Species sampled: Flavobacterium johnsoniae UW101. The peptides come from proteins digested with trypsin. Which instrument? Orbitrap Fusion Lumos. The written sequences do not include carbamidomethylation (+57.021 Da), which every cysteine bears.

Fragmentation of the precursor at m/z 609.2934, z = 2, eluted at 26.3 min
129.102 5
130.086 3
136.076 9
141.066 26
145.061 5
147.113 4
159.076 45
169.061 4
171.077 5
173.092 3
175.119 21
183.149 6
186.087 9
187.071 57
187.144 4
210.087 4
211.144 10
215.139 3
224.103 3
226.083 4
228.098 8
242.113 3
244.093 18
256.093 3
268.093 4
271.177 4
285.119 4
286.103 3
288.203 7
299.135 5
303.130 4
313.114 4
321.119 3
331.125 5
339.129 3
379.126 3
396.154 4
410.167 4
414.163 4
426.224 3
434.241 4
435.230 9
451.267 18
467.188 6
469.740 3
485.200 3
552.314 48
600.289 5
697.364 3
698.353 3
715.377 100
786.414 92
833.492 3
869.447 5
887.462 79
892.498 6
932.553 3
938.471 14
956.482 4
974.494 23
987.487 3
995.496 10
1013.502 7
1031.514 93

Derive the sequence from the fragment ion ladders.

The precursor at m/z 609.2934 with charge 2+ has a neutral mass of 1216.572 Da.

y series | from C-terminus | start H2O + H+ (19.018):
y1 175.119: +156.101 = R
y2 288.203: +113.084 = L/I
y3 451.267: +163.064 = Y
y4 552.314: +101.047 = T
y5 715.377: +163.063 = Y
y6 786.414: +71.037 = A
y7 887.462: +101.048 = T
y8 974.494: +87.032 = S
y9 1031.514: +57.020 = G
Between the last y ion and the whole peptide (MH+): 186.07 = a mass that would fit W, or A + D, or E + G

b ions read from the N-terminal end; the starting point is a proton (1.007):
b ion 187.071: +186.064 = a mass that would fit W, or A + D, or E + G
b ion 244.093: +57.022 = G
b ion 331.125: +87.032 = S

Sequence with mass gaps: <gap 186.064>GSTAYTYLR. I and L are not distinguished.

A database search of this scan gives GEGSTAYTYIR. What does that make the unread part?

186.064 Da is GE, whose residues add up to 186.064.
The peptide's calculated mass is 1216.572 Da.

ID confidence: 99%
Ions assigned: 136.076 -> immonium Y, 145.061 -> int. GS, 159.076 -> a(2), 169.061 -> b(2)-18, 173.092 -> int. TA, 175.119 -> y(1), 187.071 -> b(2), 226.083 -> b(3)-18, 244.093 -> b(3), 271.177 -> y(2)-17, 288.203 -> y(2), 303.130 -> a(4), 313.114 -> b(4)-18, 331.125 -> b(4), 414.163 -> b(5)-18, 434.241 -> y(3)-17, 435.230 -> y(7)-18(2+), 451.267 -> y(3), 485.200 -> b(6)-18, 552.314 -> y(4), 600.289 -> parent-18(2+), 697.364 -> y(5)-18, 698.353 -> y(5)-17, 715.377 -> y(5), 786.414 -> y(6), 869.447 -> y(7)-18, 887.462 -> y(7), 956.482 -> y(8)-18, 974.494 -> y(8), 1013.502 -> y(9)-18, 1031.514 -> y(9)